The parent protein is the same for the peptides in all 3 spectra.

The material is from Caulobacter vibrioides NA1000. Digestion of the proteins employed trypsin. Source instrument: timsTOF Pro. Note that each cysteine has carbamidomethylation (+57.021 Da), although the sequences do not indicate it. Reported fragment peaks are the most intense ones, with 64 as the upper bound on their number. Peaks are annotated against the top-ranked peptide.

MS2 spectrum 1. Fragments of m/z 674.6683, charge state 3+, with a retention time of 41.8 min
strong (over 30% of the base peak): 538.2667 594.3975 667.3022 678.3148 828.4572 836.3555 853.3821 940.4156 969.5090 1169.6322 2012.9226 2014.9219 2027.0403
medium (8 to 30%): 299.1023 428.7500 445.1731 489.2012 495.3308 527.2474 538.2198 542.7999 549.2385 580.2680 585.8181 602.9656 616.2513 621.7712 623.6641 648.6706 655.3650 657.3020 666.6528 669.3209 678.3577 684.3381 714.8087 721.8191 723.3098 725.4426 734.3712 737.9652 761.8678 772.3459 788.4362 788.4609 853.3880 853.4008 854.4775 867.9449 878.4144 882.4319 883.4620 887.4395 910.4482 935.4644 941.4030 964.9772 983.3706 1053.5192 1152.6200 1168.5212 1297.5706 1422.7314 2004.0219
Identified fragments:
int. WEE 445.1731
int. MEDL 489.2012
b5 495.3308
y8^2 527.2474
y4 538.2667
b6 594.3975
y5 667.3022
b12^2 678.3577
y11^2 714.8087
b7 725.4426
b13-17^2 734.3712
y6-17 836.3555
y6 853.3821
b8 854.4775
y7 940.4156
b9 969.5090
y8 1053.5192
y9 1168.5212
b11 1169.6322
y10 1297.5706
Peptide: KAPVVVMEDLSWEEFSR (99%)

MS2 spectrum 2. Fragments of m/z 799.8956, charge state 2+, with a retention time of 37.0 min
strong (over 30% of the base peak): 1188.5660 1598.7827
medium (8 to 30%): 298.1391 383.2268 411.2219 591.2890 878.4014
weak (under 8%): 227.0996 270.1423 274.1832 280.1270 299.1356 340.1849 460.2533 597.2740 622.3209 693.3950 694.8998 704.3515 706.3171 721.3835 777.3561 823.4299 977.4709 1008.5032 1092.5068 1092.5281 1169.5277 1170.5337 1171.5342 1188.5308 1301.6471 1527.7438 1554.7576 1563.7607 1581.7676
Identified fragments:
a3 270.1423
y2 274.1832
b3-18 280.1270
b3 298.1391
int. PEL 340.1849
a4 383.2268
b4 411.2219
y4 460.2533
y5 591.2890
b6 622.3209
a7 693.3950
b7-17 704.3515
y6 706.3171
b7 721.3835
y7 777.3561
y8 878.4014
y9 977.4709
b10 1008.5032
y11-17 1171.5342
y11 1188.5660
y12 1301.6471
y14 1527.7438
prec 1598.7827
Peptide: APELPNVTADMGEVR (99%)

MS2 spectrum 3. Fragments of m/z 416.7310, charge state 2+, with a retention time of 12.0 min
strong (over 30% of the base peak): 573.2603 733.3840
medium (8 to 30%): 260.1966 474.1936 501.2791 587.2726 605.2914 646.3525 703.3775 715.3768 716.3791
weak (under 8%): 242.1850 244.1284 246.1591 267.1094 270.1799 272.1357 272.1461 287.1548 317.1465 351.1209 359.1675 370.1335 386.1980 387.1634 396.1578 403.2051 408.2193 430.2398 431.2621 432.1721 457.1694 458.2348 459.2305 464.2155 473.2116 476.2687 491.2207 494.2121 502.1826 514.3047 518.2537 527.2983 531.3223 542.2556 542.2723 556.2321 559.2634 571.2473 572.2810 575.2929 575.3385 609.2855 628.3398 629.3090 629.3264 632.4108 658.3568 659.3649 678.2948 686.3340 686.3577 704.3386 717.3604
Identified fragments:
y2-18 242.1850
y2 260.1966
int. DR 272.1357
int. SDR 359.1675
int. DRD 387.1634
prec-17^2 408.2193
a4 430.2398
b4 458.2348
int. SDRD 474.1936
y4-17 514.3047
y4 531.3223
b5-17 556.2321
b5 573.2603
y5-18 628.3398
y5-17 629.3264
y5 646.3525
y6-18 715.3768
y6 733.3840
Peptide: VSDRDLK (99%)

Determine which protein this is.
Cell elongation specific D,D-transpeptidase (CCNA_01615, A0A0H3C8J0).

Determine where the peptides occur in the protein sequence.
KAPVVVMEDLSWEEFSR (130-146), APELPNVTADMGEVR (151-165), VSDRDLK (183-189).

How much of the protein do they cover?
6% of the sequence (39 out of 672 residues).